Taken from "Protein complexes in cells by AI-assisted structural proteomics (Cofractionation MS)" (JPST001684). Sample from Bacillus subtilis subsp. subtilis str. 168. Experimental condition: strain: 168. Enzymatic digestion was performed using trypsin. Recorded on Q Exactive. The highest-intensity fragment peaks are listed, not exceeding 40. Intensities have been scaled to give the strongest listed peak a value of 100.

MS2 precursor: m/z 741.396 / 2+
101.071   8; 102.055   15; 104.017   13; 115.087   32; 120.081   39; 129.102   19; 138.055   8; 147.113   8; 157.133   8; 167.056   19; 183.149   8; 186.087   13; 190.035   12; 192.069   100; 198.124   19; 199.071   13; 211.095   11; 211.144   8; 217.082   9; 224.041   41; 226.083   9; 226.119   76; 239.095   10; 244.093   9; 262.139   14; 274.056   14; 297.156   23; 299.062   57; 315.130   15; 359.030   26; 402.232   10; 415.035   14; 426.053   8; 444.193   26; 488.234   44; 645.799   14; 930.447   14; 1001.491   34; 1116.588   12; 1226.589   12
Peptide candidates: {"DGQKLELPIPEDK": "very likely, 90%"}
Modified residues: none | Chemical formula: C65H108N16O23 | Theoretical neutral mass: 1480.7773 Da | Matched intensity: 13% | Bond coverage: 3 of 12 | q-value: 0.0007 | Source protein: Adapter protein MecA 1 (mecA, P37958) | Protein positions: 83-95 | Protein's organism: Bacillus subtilis | Order not shown by the fragments: D1-I9, P10-E11
Ion assignments: 488.23 = y4; 129.10 = y1-18; 102.06 = imm. E; 262.14 = y2; 101.07 = imm. Q; 147.11 = y1